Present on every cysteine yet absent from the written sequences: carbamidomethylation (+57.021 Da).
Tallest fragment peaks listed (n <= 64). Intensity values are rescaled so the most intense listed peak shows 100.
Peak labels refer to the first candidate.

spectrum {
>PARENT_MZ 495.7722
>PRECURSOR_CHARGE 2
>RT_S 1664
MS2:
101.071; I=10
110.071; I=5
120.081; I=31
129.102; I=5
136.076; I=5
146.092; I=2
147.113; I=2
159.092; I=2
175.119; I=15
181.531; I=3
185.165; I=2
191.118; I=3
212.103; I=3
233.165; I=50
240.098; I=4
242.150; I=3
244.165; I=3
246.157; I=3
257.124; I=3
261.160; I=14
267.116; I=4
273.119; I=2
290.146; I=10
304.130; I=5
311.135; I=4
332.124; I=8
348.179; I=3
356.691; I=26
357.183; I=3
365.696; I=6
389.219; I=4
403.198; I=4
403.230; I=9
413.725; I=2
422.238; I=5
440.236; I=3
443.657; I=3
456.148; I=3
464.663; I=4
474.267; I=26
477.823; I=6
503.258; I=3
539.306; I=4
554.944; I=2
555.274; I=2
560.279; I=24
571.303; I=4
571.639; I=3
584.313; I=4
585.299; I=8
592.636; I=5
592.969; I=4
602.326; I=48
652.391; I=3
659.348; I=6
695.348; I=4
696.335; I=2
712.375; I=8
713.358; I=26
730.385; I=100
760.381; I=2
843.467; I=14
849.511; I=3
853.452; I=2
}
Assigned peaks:
mz,ion
175.12,y1
290.15,y2
403.23,y3
474.27,y4
602.33,y5
730.39,y6
365.70,y6(2+)
843.47,y7
422.24,y7(2+)
261.16,b2
389.22,b3
273.12,y2-NH3
584.31,y5-H2O
585.30,y5-NH3
712.38,y6-H2O
713.36,y6-NH3
356.69,y6-H2O(2+)
357.18,y6-NH3(2+)
413.73,y7-NH3(2+)
233.17,a2
242.15,internal LQ
257.12,internal QQ
101.07,imm. Q
120.08,imm. F
ID: FLQQALDR
How sure: 0.99
PTMs: none; Molecular formula: C44H71N13O13; Calculated monoisotopic mass: 989.5294 Da; Error: +0.4 ppm; Share of listed intensity explained: 73%; Organism: Homo sapiens; Precursor neutral mass: 989.530 Da

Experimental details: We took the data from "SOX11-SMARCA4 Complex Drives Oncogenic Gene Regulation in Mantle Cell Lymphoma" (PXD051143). Taxonomy: Homo sapiens. The sample: strain: JVM2; material: nuclear protein extract; genotype: BioID2 only (control); treatment: doxycycline 0.1 ug/mL and biotin 50 uM; time: 24 h; extract: streptavidin pull-down of biotinylated proteins. Proteolytic enzyme: trypsin. Run on Orbitrap Fusion Lumos, fragmented with HCD.